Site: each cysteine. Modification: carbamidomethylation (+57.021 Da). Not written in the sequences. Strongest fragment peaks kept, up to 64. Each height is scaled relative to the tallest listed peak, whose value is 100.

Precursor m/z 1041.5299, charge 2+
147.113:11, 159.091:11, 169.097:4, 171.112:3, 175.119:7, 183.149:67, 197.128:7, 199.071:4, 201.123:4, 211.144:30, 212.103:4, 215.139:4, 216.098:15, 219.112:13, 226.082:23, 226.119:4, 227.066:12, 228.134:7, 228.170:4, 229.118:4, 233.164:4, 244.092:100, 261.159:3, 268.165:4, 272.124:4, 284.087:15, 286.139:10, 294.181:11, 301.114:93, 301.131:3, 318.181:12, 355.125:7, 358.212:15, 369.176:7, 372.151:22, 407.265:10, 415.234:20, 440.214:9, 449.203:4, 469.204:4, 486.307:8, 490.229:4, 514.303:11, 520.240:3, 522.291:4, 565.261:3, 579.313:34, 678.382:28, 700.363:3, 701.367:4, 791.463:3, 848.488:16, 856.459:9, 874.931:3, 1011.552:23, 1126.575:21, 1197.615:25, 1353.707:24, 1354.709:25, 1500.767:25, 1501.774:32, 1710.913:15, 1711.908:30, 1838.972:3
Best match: NEGAPIFGVADYGIVGDLFK
P(correct): 0.99
Not ruled out: -
Modified residues: none
Monoisotopic mass: 2081.0470 Da
Precursor mass error: -0.8 ppm
Matched intensity: 88%
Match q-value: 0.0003
Observed mass: 2081.045 Da
Order taken from the database: N1-E2, G8-V9
What each peak is: 147.113 (y1), 294.181 (y2), 407.265 (y3), 522.291 (y4), 579.313 (y5), 678.382 (y6), 791.463 (y7), 848.488 (y8), 1011.552 (y9), 1126.575 (y10), 1197.615 (y11), 1353.707 (y13), 1500.767 (y14), 1710.913 (y16), 1838.972 (y18), 244.092 (b2), 301.114 (b3), 372.151 (b4), 469.204 (b5), 226.082 (b2-18), 227.066 (b2-17), 284.087 (b3-17), 355.125 (b4-17), 565.261 (b6-17), 216.098 (a2), 169.097 (int(AP)), 171.112 (int(VA)), 183.149 (int(PI-28)), 201.123 (int(DL-28)), 211.144 (int(PI)), 226.119 (int(GAP)), 228.134 (int(GVA)), 229.118 (int(DL)), 233.164 (int(IF-28)), 261.159 (int(IF)), 272.124 (int(VGD)), 286.139 (int(VAD)), 318.181 (int(IFG)), 358.212 (int(PIF)), 415.234 (int(PIFG)), 449.203 (int(VADY)), 514.303 (int(PIFGV)), 1354.709 (y13 13C), 1501.774 (y14 13C), 1711.908 (y16 13C)

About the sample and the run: The peptides come from proteins digested with trypsin. The instrument was Q Exactive, and the fragmentation method was HCD.